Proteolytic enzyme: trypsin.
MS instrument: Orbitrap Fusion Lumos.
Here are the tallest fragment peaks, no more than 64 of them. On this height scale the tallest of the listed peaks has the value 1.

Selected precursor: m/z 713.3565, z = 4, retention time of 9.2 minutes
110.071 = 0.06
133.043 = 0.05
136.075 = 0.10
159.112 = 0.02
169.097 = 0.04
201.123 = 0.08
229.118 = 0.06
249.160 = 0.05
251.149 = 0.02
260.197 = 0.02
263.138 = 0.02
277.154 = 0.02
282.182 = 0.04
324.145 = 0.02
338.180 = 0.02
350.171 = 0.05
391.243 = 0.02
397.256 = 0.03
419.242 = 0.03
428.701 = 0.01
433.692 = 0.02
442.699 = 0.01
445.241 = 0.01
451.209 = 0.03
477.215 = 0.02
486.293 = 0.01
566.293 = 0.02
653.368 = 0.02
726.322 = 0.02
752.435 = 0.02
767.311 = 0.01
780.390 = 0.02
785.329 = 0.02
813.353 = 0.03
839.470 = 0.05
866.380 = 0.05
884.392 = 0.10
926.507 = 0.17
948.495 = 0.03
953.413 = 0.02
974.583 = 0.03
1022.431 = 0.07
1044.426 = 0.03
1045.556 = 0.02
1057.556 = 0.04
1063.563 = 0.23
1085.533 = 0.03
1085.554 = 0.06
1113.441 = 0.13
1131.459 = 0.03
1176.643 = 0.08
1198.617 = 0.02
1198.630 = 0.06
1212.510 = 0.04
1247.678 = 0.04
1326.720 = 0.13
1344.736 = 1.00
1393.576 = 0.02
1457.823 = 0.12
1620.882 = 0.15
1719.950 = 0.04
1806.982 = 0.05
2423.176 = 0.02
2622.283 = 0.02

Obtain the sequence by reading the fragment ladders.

Precursor m/z 713.3565, charge 4+, neutral mass 2849.397 Da.

y-ion series, C-terminus onward, starting at 19.018 (water plus a proton):
y2 260.197: +241.179 = possibly K + L/I (order not shown)
y3 397.256: +137.059 = H
y5 653.368: +256.112 = possibly Q + Q
y6 752.435: +99.067 = V
y7 839.470: +87.035 = S
y8 926.507: +87.037 = S
y9 1063.563: +137.056 = H
y10 1176.643: +113.080 = L/I
y11 1247.678: +71.035 = A
y12 1344.736: +97.058 = P
y13 1457.823: +113.087 = L/I
y14 1620.882: +163.059 = Y
y15 1719.950: +99.068 = V
y16 1806.982: +87.032 = S
y? 2622.283: +815.301 = an unassigned stretch
Intact peptide (MH+) less the final y ion: 228.12 = possibly D + L/I, or E + V (order not shown)

In the b series, reading runs from the N-terminus and begins at a proton (1.007):
b2 229.118: +228.111 = possibly D + L/I, or E + V, or M + P (order not shown)
b? 566.293: +337.175 = an unassigned stretch
b? 726.322: +160.029 = C(+57.02)
b? 813.353: +87.031 = S
b? 884.392: +71.039 = A
b? 1044.426: +160.034 = C(+57.02)
b? 1131.459: +87.033 = S
b? 1393.576: +262.117 = possibly V + Y (order not shown)

These steps get as far as {228.111}{337.175}C[Carbamidomethyl]SAC[Carbamidomethyl]SVYLPALHSSV{256.112}H{241.179}, leaving the gaps open. L is written for L/I.

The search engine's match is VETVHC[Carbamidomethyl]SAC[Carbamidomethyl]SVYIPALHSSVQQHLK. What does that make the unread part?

228.111 Da is VE, whose residues add up to 228.111.
337.175 Da is TVH, whose residues add up to 337.175.
256.112 Da is QQ, whose residues add up to 256.117.
241.179 Da is LK, whose residues add up to 241.179.
The peptide's calculated mass is 2849.395 Da.

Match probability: 99%
Explained peaks: y2 at 260.197; y3 at 397.256; y5 at 653.368; y6 at 752.435; y7 at 839.470; y8 at 926.507; y9 at 1063.563; y10 at 1176.643; y11 at 1247.678; y12 at 1344.736; y13 at 1457.823; y14 at 1620.882; y15 at 1719.950; y16 at 1806.982; y23 at 2622.283; b2 at 229.118; b5 at 566.293; b6 at 726.322; b7 at 813.353; b8 at 884.392; b8(2+) at 442.699; b9 at 1044.426; b10 at 1131.459; b12 at 1393.576; y9-18 at 1045.556; y12-18 at 1326.720; b8-18 at 866.380; b8-18(2+) at 433.692; b10-18 at 1113.441; b11-18 at 1212.510; a2 at 201.123; internal PA at 169.097; internal YI-28 at 249.160; internal LH at 251.149; internal VY at 263.138; internal YI at 277.154; internal IPA at 282.182; internal TVH at 338.180; internal SVY at 350.171; internal PALH at 419.242; internal YIPA at 445.241; imm. H at 110.071; imm. C(cam) at 133.043; imm. Y at 136.075